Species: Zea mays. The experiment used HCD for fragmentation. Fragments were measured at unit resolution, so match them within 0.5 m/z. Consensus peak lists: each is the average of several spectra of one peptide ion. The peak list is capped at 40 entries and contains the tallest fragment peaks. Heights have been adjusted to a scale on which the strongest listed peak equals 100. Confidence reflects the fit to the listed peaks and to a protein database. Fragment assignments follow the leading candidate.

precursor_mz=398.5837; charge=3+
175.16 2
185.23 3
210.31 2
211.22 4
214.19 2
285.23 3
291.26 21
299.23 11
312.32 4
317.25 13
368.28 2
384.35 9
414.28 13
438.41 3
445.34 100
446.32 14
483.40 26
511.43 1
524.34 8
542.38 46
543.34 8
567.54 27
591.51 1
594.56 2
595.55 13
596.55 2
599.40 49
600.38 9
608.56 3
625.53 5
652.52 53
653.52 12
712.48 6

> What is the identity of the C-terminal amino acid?
That is lysine (K).

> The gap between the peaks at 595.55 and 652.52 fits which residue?
The gap equals 56.97 and corresponds to glycine (G), which has a residue mass of 57.02.

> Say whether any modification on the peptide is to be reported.
Nope.

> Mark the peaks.
291.26 -> y3 +SGK, 445.34 -> y5 +PG, 542.38 -> y6 +P, 599.40 -> y7 +G, 712.48 -> y8 +I, 595.55 -> b5, 652.52 -> b6 +G, 567.54 -> a5, 524.34 -> b11++ or y6-H2O, 446.32 -> y5 isotope, 543.34 -> y6 isotope, 596.55 -> b5 isotope, 600.38 -> y7 isotope, 653.52 -> b6 isotope

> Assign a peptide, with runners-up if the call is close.
RLIVIGPPGSGK
Confidence: firm

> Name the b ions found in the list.
b5 and b6.

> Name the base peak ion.
The peak at m/z 445.34 is assigned to y5, which represents the last 5 residues (PGSGK), charge 1+.